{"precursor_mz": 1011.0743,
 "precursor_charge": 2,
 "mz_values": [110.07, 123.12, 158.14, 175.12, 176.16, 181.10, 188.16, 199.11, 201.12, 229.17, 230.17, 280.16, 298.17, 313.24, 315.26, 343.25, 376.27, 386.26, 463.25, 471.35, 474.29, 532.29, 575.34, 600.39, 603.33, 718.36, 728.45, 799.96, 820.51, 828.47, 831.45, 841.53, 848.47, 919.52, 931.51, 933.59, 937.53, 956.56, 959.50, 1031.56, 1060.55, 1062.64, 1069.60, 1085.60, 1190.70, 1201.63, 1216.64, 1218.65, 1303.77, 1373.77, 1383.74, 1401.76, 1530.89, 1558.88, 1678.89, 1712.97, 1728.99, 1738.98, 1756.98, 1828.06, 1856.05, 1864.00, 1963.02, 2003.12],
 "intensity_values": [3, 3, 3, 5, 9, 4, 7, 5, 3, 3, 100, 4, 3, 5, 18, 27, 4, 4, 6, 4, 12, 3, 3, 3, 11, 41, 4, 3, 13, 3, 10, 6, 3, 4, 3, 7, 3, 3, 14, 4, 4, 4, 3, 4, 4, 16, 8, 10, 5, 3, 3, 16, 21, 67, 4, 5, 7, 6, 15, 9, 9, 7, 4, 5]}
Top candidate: [TMT6plex]-IMEDLQELK[TMT6plex]PTVF (very strong)
Modifications: a TMT 6/10/11-plex tag on the N-terminus and a TMT 6/10/11-plex tag on K9
Theoretical neutral mass: 2020.1320 Da
Intensity explained: 77%
Backbone bonds with an ion: 12 of 12
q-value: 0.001
Taxon: Nematostella vectensis
Order not shown by the fragments: none
Peak assignments:
181.10  internal PT-H2O
199.11  internal PT
201.12  internal TV
230.17  cleaved tag
280.16  internal PTV-H2O
298.17  internal PTV
315.26  a1
343.25  b1
463.25  y4
471.35  internal LK[TMT6plex]
474.29  b2
575.34  a3
600.39  internal ELK[TMT6plex]
603.33  b3
718.36  b4
728.45  internal QELK[TMT6plex]
820.51  y5
828.47  b10++
831.45  b5
919.52  b12-H2O++
931.51  a6
933.59  y6
959.50  b6
1062.64  y7
1190.70  y8
1201.63  b8
1303.77  y9
1530.89  a9
1558.88  b9
1678.89  y12
1728.99  a11
1738.98  b11-H2O
1756.98  b11
1828.06  a12
1856.05  b12

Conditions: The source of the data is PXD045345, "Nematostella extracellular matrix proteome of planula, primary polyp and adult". The sample analysed here came from Nematostella vectensis. Recorded for this sample: material: decellularized mesoglea (extracellular matrix). Digestion protease: trypsin. The mass spectrometer was Q Exactive.